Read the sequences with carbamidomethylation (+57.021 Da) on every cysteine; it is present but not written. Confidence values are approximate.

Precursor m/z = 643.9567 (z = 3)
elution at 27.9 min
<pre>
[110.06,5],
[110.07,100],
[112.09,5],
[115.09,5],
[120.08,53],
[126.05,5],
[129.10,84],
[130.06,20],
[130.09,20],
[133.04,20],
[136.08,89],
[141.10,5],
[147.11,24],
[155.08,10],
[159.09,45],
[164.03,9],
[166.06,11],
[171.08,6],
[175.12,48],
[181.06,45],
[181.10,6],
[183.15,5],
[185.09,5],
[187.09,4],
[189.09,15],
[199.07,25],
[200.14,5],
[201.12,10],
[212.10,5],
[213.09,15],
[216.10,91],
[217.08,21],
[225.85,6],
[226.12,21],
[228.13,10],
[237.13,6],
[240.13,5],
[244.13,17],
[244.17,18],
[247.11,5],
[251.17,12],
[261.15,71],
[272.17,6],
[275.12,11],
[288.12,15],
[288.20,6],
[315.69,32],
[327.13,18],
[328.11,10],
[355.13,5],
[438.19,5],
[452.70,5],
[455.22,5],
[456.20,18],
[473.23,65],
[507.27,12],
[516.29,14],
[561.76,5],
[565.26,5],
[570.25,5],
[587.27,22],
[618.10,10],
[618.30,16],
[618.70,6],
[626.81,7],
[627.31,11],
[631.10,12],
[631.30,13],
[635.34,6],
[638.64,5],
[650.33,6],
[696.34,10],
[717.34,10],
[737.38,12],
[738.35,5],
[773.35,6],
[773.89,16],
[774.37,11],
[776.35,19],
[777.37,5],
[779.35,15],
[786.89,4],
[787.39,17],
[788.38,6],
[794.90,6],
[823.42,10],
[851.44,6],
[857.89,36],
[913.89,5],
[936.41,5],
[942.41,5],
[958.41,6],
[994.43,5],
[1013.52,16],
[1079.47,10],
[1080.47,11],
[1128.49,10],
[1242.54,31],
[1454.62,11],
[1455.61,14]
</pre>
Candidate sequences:
#1 SQYCGRLEYWNPDNK (0.99)
Modifications: only the fixed ones; Chemical formula: C84H120N24O27S; Mass error: +0.4 ppm; Bond coverage: 9 of 14; Protein: IGF-like family receptor 1 (IGFLR1, Q9H665); Location: 23-37; Taxon: Homo sapiens; Order not fixed by the main ion series: S1-Q2, G5-E8, P12-D13
Marked peaks: 112.09 (immonium R-NH3), 129.10 (y1-H2O), 130.09 (y1-NH3), 133.04 (immonium C(cam)), 136.08 (immonium Y), 147.11 (y1), 159.09 (immonium W), 199.07 (b2-NH3), 216.10 (b2), 244.13 (y2-NH3), 261.15 (y2), 327.13 (internal NPD), 455.22 (y4-H2O), 456.20 (y4-NH3), 473.23 (y4), 570.25 (y5-NH3), 587.27 (y5), 696.34 (y11++), 773.35 (y6), 776.35 (y12++), 857.89 (y13++), 936.41 (y7), 994.43 (b8)

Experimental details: Sample from Homo sapiens. Conditions of this sample: material: urine; clinical group: healthy; extract: protein fraction (ultrafiltration retentate, digested); fraction: fraction 7-9; method: LC-MS/MS, Q Exactive. Peptides were fragmented with HCD.